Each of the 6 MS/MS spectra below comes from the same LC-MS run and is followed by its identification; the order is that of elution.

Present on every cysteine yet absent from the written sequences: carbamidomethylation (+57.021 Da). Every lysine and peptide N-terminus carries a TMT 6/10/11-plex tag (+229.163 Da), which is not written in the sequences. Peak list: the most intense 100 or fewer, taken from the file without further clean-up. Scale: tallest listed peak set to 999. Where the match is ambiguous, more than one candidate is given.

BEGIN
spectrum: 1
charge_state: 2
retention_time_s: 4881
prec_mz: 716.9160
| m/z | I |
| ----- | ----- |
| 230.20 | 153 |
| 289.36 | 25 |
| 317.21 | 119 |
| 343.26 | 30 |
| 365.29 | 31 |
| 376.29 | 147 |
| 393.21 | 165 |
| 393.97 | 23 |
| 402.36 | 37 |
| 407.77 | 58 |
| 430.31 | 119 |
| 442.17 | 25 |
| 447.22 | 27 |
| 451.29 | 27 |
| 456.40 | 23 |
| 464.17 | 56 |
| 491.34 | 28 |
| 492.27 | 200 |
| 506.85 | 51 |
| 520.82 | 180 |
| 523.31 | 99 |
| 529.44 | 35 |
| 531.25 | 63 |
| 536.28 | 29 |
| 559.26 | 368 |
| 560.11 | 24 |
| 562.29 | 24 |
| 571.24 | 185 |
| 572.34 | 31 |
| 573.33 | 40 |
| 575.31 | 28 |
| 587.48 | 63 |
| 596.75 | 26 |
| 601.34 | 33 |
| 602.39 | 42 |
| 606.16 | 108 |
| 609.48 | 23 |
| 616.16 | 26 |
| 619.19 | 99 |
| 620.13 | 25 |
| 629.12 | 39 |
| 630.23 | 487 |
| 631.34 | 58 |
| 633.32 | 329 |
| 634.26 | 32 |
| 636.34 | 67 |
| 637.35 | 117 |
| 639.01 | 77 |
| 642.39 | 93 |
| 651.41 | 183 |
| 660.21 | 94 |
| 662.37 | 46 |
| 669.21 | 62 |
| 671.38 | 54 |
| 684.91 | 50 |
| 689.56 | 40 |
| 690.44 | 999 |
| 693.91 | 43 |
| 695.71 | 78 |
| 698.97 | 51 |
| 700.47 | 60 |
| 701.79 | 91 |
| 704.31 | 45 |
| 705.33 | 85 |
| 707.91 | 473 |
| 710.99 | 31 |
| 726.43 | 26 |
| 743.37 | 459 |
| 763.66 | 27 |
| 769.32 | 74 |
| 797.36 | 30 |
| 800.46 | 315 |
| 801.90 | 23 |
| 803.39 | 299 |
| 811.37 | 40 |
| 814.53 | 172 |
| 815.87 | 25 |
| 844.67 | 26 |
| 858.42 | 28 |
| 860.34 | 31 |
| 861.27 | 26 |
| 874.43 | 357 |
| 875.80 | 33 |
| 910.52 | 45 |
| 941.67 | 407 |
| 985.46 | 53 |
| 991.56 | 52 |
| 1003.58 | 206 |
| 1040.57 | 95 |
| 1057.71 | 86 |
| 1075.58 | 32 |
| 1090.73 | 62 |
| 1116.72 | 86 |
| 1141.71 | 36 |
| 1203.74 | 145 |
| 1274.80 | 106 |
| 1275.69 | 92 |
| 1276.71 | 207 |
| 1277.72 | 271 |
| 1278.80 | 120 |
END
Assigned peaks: 376.29 [y1]; 536.28 [y2]; 633.32 [y3]; 690.44 [y4]; 803.39 [y5]; 874.43 [y6]; 1003.58 [y7]; 1116.72 [y8]; 317.21 [b1]; 430.31 [b2]; 559.26 [b3]; 630.23 [b4]; 743.37 [b5]; 800.46 [b6]; 1057.71 [b8]; 985.46 [y7-H2O]; 531.25 [a3]; 707.91 [precursor-H2O++]; 560.11 [b3 13C]; 631.34 [b4 13C]; 634.26 [y3 13C]
Top candidate: SIEALGPCK
Conf.: very strong, 99%
Source protein: protein disulfide-isomerase (PAPYR_3746, A0ABQ8ULF6) | Stretches of unproven order: none

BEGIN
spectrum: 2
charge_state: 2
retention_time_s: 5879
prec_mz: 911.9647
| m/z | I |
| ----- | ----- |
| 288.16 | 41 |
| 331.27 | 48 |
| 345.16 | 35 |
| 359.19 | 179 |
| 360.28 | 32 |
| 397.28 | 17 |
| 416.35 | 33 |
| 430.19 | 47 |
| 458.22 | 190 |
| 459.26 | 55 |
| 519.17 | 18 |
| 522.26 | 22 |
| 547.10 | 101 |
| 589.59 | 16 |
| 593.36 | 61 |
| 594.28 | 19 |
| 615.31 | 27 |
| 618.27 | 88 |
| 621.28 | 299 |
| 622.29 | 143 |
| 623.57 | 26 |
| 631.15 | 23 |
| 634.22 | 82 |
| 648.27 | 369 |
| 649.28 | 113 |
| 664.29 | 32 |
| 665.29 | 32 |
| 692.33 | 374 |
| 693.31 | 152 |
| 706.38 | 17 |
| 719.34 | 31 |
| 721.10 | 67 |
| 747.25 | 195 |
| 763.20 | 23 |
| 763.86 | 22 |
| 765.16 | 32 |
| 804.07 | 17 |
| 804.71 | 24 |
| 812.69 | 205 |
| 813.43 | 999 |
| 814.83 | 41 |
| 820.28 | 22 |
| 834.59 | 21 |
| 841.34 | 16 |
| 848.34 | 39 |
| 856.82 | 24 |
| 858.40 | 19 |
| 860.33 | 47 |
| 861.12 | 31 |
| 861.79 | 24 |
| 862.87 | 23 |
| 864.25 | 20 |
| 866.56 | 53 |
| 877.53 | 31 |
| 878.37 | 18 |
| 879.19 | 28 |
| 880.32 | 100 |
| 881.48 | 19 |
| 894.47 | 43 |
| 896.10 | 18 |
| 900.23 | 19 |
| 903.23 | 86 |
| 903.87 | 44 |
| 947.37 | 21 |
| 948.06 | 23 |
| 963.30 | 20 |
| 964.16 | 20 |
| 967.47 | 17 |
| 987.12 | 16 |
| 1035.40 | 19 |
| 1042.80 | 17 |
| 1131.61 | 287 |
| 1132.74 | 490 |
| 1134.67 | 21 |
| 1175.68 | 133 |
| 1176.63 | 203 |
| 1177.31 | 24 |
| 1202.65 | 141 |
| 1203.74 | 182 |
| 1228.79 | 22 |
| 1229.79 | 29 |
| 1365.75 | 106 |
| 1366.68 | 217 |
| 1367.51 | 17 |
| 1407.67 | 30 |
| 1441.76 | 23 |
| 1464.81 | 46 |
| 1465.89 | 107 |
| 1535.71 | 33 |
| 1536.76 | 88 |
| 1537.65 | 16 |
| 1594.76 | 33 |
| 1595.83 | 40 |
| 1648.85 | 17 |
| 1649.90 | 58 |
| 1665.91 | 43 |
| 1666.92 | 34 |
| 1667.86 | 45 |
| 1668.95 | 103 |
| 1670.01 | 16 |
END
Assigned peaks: 288.16 [y2]; 648.27 [y5]; 763.20 [y6]; 963.30 [y8]; 1131.61 [y10]; 1202.65 [y11]; 1365.75 [y12]; 1464.81 [y13]; 359.19 [b1]; 458.22 [b2]; 621.28 [b3]; 692.33 [b4]; 860.33 [b6]; 947.37 [b7]; 1175.68 [b9]; 1535.71 [b12]; 1648.85 [b13]; 331.27 [a1]; 430.19 [a2]; 593.36 [a3]; 664.29 [a4]; 903.23 [precursor-H2O++]; 360.28 [b1 13C]; 459.26 [b2 13C]; 622.29 [b3 13C]; 649.28 [y5 13C]; 693.31 [b4 13C]
Top candidate: EVYAPASLDCAELR
Conf.: very strong, 99%
Source protein: Uncharacterized protein (PAPYR_6449, A0ABQ8UHQ2) | Stretches of unproven order: P5-A6, C10-E12

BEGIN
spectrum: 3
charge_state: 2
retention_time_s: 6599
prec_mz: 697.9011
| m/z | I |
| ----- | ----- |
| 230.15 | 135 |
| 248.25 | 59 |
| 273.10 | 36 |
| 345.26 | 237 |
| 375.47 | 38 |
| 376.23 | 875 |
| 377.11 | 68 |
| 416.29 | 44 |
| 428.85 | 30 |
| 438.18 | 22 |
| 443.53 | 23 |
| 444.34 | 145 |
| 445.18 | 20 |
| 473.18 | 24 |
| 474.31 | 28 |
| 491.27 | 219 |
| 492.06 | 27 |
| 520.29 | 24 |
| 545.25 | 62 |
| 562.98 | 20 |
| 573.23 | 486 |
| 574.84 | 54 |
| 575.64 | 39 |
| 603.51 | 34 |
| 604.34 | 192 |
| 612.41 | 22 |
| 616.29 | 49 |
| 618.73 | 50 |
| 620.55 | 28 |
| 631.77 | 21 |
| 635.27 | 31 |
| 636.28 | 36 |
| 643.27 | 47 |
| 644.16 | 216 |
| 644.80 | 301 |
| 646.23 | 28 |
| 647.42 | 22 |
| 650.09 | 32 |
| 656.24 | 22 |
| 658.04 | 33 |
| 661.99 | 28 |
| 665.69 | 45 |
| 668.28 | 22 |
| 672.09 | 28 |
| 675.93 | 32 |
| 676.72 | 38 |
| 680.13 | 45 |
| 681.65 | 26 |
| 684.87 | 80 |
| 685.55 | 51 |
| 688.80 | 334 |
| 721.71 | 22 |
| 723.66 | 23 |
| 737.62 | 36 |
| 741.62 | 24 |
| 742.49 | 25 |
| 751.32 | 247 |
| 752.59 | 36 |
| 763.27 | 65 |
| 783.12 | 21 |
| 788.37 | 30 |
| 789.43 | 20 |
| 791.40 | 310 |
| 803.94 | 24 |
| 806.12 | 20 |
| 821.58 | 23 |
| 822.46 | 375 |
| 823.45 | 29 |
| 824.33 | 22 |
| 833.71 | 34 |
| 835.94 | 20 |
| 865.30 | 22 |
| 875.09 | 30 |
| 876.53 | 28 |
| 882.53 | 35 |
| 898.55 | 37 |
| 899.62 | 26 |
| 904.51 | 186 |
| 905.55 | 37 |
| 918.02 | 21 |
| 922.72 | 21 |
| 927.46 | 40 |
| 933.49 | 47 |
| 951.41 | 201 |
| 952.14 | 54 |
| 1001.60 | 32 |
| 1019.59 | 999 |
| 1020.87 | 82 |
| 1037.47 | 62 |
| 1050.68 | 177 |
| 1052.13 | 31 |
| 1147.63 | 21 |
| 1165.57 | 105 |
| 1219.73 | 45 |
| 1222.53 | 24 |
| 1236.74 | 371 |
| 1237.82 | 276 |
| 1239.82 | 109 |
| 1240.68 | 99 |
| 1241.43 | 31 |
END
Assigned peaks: 376.23 [y1]; 491.27 [y2]; 604.34 [y3]; 751.32 [y4]; 822.46 [y5]; 951.41 [y6]; 1050.68 [y7]; 345.26 [b1]; 444.34 [b2]; 573.23 [b3]; 644.16 [b4]; 791.40 [b5]; 904.51 [b6]; 1019.59 [b7]; 933.49 [y6-H2O]; 416.29 [a2]; 545.25 [a3]; 688.80 [precursor-H2O++]; 377.11 [y1 13C]; 445.18 [b2 13C]; 823.45 [y5 13C]; 905.55 [b6 13C]
Top candidate: DVEAFLDK
Conf.: very strong, 99%
Source protein: Uncharacterized protein (PAPYR_1802, A0ABQ8US66) | Stretches of unproven order: none

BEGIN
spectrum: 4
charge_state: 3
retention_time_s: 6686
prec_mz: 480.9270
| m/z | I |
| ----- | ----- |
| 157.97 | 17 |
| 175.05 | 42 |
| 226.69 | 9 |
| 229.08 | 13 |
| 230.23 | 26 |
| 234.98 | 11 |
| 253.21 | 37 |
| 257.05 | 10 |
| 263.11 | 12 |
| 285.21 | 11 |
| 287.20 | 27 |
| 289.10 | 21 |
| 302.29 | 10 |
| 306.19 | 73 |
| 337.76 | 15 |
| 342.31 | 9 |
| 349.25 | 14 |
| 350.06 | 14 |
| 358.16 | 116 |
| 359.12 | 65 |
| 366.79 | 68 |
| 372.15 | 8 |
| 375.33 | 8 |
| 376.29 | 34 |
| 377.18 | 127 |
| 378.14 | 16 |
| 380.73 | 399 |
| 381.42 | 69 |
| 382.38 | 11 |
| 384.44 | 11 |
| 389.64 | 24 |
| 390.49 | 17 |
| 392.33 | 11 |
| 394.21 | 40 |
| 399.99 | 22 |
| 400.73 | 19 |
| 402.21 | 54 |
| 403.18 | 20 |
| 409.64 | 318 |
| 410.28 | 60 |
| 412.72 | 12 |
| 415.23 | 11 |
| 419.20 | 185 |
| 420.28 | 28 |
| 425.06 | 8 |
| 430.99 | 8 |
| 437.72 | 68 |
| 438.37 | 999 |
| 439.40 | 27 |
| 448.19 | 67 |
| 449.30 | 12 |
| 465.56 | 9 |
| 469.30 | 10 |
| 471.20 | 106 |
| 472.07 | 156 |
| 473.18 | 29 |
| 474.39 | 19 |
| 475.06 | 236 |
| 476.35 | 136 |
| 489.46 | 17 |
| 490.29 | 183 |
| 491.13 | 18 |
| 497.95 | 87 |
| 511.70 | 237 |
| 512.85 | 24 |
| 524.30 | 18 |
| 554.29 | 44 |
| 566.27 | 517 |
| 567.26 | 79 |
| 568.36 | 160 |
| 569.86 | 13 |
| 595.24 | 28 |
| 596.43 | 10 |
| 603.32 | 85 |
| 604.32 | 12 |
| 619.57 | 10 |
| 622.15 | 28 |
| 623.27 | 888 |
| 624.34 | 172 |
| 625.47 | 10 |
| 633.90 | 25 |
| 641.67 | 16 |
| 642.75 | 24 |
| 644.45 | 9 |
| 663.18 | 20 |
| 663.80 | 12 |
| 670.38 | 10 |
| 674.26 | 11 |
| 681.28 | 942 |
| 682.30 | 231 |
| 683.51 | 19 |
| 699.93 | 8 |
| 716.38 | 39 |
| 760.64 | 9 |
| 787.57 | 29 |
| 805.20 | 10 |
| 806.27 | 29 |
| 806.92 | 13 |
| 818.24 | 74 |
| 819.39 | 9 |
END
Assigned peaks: 175.05 [y1]; 306.19 [y2]; 419.20 [y3]; 566.27 [y4]; 681.28 [y5]; 409.64 [y6++]; 377.18 [b1]; 476.35 [b2]; 623.27 [b3]; 380.73 [b4++]; 438.37 [b5++]; 511.70 [b6++]; 568.36 [b7++]; 633.90 [b8++]; 289.10 [y2-NH3]; 402.21 [y3-NH3]; 448.19 [a2]; 595.24 [a3]; 475.06 [precursor-H2O+++]; 378.14 [b1 13C]; 403.18 [y3-NH3 13C]; 420.28 [y3 13C]; 567.26 [y4 13C]; 624.34 [b3 13C]; 682.30 [y5 13C]
Top candidate: FVFHDFIMR
Conf.: very strong, 99%
Source protein: Uncharacterized protein (PAPYR_4412, A0ABQ8UPM6) | Stretches of unproven order: none

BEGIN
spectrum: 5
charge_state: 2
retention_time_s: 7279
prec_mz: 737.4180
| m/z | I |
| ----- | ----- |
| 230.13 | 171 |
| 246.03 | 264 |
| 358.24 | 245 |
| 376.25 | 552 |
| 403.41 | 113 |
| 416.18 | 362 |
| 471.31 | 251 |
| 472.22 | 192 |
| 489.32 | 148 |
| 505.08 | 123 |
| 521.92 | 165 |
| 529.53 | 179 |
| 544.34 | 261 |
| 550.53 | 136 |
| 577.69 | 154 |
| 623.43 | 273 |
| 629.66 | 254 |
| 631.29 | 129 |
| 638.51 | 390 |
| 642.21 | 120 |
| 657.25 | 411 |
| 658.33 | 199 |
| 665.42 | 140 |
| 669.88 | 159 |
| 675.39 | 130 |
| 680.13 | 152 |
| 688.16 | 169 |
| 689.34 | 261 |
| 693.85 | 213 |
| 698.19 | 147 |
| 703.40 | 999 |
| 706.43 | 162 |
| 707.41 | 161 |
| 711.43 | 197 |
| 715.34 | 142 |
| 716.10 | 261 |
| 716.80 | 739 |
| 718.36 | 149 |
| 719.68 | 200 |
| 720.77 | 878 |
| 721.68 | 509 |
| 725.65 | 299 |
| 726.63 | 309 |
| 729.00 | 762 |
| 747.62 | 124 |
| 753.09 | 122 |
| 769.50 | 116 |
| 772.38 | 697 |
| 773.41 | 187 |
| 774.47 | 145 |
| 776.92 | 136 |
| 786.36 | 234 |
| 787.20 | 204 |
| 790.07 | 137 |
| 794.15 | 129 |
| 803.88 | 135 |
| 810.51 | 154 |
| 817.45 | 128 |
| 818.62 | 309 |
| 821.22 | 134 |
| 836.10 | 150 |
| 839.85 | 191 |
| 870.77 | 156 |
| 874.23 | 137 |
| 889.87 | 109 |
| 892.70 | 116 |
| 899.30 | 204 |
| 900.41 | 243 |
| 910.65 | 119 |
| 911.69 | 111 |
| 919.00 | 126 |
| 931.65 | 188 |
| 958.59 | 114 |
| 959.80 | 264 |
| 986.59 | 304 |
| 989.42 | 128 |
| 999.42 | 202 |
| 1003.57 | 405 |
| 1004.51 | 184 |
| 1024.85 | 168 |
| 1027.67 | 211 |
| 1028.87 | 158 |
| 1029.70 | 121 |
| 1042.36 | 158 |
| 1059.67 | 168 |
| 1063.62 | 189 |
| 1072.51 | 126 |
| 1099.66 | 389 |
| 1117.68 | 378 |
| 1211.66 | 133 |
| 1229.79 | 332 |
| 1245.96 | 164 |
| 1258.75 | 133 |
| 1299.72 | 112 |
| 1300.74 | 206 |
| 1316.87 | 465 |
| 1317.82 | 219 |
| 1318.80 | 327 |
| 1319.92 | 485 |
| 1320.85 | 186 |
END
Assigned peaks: 246.03 [y2]; 817.45 [y7]; 1003.57 [y8]; 358.24 [b1]; 471.31 [b2]; 657.25 [b3]; 786.36 [b4]; 899.30 [b5]; 1099.66 [b7]; 1299.72 [b9]; 769.50 [b4-NH3]; 1211.66 [b8-NH3]; 658.33 [b3 13C]; 1004.51 [y8 13C]
Top candidate: QLWEIVTEAR
Conf.: strong, 90%
Source protein: Transmembrane protein 16H (PAPYR_3240, A0ABQ8UP45) | Stretches of unproven order: V6-T7

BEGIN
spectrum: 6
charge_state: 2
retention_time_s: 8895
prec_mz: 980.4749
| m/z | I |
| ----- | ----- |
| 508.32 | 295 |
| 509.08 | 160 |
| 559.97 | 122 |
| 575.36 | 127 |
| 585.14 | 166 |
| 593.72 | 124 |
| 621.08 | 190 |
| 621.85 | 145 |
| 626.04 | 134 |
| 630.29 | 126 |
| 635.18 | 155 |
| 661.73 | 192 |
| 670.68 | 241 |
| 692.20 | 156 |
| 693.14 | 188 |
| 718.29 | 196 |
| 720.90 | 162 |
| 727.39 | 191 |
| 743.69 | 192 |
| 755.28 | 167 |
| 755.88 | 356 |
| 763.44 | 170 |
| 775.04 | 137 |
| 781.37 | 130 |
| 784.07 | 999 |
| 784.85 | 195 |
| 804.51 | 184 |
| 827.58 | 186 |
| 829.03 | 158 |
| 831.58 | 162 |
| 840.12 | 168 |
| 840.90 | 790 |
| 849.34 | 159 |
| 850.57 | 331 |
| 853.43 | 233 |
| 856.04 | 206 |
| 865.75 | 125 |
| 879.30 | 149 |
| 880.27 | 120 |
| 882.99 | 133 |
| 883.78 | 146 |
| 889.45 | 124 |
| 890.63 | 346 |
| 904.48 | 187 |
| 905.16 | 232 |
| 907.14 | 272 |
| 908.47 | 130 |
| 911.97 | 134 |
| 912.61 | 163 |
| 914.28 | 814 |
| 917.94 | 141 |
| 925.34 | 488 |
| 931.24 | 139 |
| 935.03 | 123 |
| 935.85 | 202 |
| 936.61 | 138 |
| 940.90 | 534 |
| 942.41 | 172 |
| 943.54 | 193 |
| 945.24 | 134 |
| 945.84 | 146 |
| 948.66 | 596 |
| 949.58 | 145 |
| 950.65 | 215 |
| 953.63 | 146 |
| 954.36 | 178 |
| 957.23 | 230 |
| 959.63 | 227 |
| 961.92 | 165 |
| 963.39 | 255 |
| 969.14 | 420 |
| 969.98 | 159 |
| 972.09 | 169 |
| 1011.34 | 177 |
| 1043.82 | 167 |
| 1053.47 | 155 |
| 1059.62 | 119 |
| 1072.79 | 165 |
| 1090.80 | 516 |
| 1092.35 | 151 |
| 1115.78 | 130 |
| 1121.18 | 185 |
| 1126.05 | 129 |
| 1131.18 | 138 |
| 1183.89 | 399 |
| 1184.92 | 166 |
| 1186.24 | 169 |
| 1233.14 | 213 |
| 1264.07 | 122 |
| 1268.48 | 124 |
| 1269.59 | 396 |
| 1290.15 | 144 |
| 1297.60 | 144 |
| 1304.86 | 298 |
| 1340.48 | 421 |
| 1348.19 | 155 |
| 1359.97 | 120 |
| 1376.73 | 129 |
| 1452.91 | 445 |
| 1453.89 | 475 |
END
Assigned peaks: 508.32 [y5]; 692.20 [y7]; 585.14 [b3]; 781.37 [b5]; 1268.48 [b10]; 1452.91 [b12]; 763.44 [y8 or b5-H2O]; 1453.89 [b12 13C]
Top candidate: EPEPVEDDGAALGGLFD
Conf.: strong, 90%
Source protein: 60S acidic ribosomal protein P0 (PAPYR_723, A0ABQ8UW67) | Stretches of unproven order: E1-E3, P4-V5, E6-A10, A11-L12, G13-D17

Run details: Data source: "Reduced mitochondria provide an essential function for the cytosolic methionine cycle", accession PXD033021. In terms of species, the sample is from Paratrimastix pyriformis. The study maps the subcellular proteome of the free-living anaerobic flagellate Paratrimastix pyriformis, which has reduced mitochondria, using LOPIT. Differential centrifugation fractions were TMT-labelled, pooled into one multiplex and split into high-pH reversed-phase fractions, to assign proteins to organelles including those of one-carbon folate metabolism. The proteins had been digested by trypsin. Fragmentation was carried out by CID, with Orbitrap Fusion as the instrument. MS2 resolution: low (0.5 m/z tolerance).